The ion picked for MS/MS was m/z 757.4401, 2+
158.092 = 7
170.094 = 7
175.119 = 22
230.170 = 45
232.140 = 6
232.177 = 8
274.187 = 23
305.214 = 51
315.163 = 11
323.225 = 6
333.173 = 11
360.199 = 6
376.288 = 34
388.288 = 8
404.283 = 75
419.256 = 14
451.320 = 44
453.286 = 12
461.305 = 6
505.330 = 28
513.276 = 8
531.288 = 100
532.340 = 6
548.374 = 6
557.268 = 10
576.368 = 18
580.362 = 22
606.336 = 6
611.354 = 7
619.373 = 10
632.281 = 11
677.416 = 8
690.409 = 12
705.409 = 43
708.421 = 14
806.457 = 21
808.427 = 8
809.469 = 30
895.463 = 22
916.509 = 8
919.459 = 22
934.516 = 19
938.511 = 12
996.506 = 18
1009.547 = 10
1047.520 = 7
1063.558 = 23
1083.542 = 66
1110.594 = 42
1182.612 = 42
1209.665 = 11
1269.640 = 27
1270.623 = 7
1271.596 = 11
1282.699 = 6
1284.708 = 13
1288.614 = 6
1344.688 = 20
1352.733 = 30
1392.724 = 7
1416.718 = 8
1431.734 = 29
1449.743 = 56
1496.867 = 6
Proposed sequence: [TMTpro]-VTAETQEK[TMTpro], near certain, 99%
Modified residues: a TMTpro tag on the N-terminus and a TMTpro tag on K8 | Theoretical neutral mass: 1512.8645 Da | Error: +0.8 ppm | Intensity explained: 40% | Protein's organism: Mus musculus | Observed mass: 1512.866 Da | Residues whose order the peaks leave open: none
Labelled peaks: 305.214 (intact tag), 376.288 (a1+), 404.283 (b1+), 451.320 (y1+), 505.330 (b2+), 548.374 (a3+), 576.368 (b3+), 580.362 (y2+), 677.416 (a4+), 690.409 (y3-H2O+), 705.409 (b4+), 708.421 (y3+), 806.457 (b5+), 809.469 (y4+), 916.509 (b6-H2O+), 934.516 (b6+), 938.511 (y5+), 1009.547 (y6+), 1063.558 (b7+), 1110.594 (y7+)

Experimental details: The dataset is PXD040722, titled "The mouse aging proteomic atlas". Material from Mus musculus was analysed. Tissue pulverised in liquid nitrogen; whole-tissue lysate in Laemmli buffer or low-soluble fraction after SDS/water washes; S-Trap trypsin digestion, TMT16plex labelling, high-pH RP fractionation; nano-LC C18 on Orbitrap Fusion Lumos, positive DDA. The sample: strain: C57BL/6J; genotype: wild type; mixed in run: ages 6, 15, 24 and 30 months. Proteins were digested with trypsin. Mass spectrometer used: Orbitrap Fusion Lumos.